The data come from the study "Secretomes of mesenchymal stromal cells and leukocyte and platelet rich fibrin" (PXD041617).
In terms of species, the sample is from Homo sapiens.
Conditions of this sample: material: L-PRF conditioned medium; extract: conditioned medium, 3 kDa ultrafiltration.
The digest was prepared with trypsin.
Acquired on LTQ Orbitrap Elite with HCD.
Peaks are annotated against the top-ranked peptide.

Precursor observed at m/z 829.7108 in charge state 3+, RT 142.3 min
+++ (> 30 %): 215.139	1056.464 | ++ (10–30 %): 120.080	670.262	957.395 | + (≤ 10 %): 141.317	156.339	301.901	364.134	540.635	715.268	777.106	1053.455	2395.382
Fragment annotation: 215.139 is y2 +PV | 715.268 is b6 | 957.395 is b8 +LE | 1056.464 is b9 +V | 120.080 is immonium F
Ranking:
#1 EGDHEFLEVPEAQEDVEATFPV, probability 60%